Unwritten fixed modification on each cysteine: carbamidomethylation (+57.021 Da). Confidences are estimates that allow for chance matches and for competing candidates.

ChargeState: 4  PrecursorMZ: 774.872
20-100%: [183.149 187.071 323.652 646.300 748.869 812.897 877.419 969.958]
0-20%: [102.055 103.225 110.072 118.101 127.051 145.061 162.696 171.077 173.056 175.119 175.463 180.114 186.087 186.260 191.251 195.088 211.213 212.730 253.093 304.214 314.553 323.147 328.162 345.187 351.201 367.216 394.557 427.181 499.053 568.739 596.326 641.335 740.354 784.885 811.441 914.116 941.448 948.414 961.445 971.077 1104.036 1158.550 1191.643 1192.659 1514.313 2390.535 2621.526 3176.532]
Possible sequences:
1) GDEGPIGHQGPIGQEGAP(ox)GRPGSP(ox)GLP(ox)GMP(ox)GR, unlikely, 10%
2) GDEGPIGHQGPIGQEGAPGRP(ox)GSP(ox)GLP(ox)GMP(ox)GR, unlikely, 10%
3) GDEGPIGHQGPIGQEGAP(ox)GRP(ox)GSPGLP(ox)GMP(ox)GR, unlikely, 10%
Peaks accounted for (top candidate): {"102.055": "immonium E", "110.072": "immonium H", "145.061": "a2", "171.077": "internal P(ox)G", "173.056": "b2", "175.119": "y1", "186.087": "internal QG", "187.071": "internal EG", "195.088": "internal GH", "323.147": "internal GHQ", "323.652": "y6++", "328.162": "y3-NH3", "345.187": "y3", "646.300": "y6", "740.354": "y15-NH3++", "748.869": "y15++", "812.897": "y17++", "877.419": "y18++", "941.448": "y19++", "948.414": "b10", "961.445": "y20-NH3++", "969.958": "y20++", "1158.550": "b12"}

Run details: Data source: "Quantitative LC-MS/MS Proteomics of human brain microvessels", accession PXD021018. The sample derives from Homo sapiens. Proteins were cut into peptides with trypsin. The mass spectrometer used was Q Exactive HF, with HCD as the fragmentation method.